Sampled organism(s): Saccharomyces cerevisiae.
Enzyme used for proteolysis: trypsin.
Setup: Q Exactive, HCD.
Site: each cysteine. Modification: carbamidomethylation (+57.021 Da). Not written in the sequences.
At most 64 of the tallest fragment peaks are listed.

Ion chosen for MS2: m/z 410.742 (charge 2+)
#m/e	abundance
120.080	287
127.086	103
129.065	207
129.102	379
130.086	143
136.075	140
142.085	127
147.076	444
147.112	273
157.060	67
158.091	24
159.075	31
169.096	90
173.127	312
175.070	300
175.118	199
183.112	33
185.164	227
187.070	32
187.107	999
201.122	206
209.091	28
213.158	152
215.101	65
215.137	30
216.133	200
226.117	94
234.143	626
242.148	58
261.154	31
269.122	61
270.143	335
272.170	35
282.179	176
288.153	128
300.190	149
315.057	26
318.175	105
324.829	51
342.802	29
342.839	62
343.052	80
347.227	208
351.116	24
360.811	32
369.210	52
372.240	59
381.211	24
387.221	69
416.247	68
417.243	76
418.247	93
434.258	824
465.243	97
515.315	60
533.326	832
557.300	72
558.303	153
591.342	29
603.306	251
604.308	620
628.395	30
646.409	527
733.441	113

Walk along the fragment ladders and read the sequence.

Precursor record: m/z 410.742 | charge 2+ | neutral mass 819.469 Da.

From a start of water plus a proton (19.018), the y ions read from the C-terminal end:
y1 147.112: +128.094 = K
y2 234.143: +87.031 = S
y3 347.227: +113.084 = L/I
y4 434.258: +87.031 = S
y5 533.326: +99.068 = V
y6 646.409: +113.083 = L/I
y7 733.441: +87.032 = S
End of the y ladder to MH+: 87.04 = S

Reading from the N-terminal end, the b series starts at a proton (1.007):
b2 175.070: +174.063 = maybe S + S
b3 288.153: +113.083 = L/I
b4 387.221: +99.068 = V

The match is the peptide SSLVSLSK. Its calculated mass is 819.470 Da. The ladders do not distinguish L from I.

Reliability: 0.99
Peak annotations: 147.11 y(1), 234.14 y(2), 347.23 y(3), 434.26 y(4), 533.33 y(5), 646.41 y(6), 733.44 y(7), 175.07 b(2), 288.15 b(3), 387.22 b(4), 129.10 y(1)-H2O, 130.09 y(1)-NH3, 216.13 y(2)-H2O, 416.25 y(4)-H2O, 515.32 y(5)-H2O, 628.40 y(6)-H2O, 157.06 b(2)-H2O, 270.14 b(3)-H2O, 369.21 b(4)-H2O, 147.08 a(2), 169.10 int(VS-H2O), 173.13 int(SL-CO), 183.11 int(SL-H2O), 185.16 int(LV-CO), 187.11 int(VS), 201.12 int(SL), 213.16 int(LV), 282.18 int(SLV-H2O), 300.19 int(SLV)